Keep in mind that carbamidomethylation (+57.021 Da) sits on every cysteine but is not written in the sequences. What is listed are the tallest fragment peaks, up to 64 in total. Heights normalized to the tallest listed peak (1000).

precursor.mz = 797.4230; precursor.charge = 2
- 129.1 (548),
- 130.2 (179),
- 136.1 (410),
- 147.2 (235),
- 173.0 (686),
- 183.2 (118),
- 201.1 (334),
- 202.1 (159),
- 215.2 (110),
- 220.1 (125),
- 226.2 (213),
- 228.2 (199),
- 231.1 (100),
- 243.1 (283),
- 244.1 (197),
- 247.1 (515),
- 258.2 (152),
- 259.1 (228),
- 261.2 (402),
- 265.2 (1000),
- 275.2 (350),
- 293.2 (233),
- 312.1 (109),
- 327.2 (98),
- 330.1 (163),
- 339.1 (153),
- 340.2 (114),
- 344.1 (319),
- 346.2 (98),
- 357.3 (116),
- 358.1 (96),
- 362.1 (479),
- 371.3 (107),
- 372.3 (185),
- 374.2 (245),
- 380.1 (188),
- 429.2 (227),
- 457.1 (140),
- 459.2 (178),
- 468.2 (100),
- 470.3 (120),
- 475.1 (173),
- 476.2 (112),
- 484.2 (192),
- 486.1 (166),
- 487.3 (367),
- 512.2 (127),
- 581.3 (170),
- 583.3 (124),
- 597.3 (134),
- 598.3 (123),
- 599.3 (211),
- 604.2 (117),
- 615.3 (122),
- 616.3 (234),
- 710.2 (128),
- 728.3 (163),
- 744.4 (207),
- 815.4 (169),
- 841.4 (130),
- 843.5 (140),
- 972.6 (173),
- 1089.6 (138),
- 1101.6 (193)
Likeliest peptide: EYSLEEVKELLNK, probability 99%
Modifications: none | Matched intensity: 45% | Protein: E3 ubiquitin-protein ligase RNF213 (RNF213, Q63HN8) | Location: 1579-1591 | Protein's organism: Homo sapiens
Peak identities: 265.2 = a2 | 129.1 = y1-18 | 362.1 = b3-18 | 136.1 = Y immonium | 261.2 = y2 | 487.3 = y4 | 275.2 = b2-18 | 243.1 = y2-18 | 374.2 = y3 | 147.2 = y1 | 616.3 = y5 | 293.2 = b2 | 744.4 = y6 | 1101.6 = y9 | 380.1 = b3 | 475.1 = b4-18 | 972.6 = y8 | 843.5 = y7 | 1089.6 = b9-18 | 470.3 = y4-17 | 604.2 = b5-18

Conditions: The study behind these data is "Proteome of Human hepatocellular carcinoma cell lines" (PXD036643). The sample is from Homo sapiens. Conditions of this sample: run type: fraction series; strain: HCCLM3; material: cultured cells; health: hepatocellular carcinoma; medium: DMEM with 10% fetal bovine serum; extract: whole-cell lysate tryptic peptides, high-pH reversed-phase fractionated; fraction: 4. The peptides come from proteins digested with trypsin. Fragmentation by HCD; spectra measured on Q Exactive HF. Expect fragment mass errors of up to 0.5 m/z.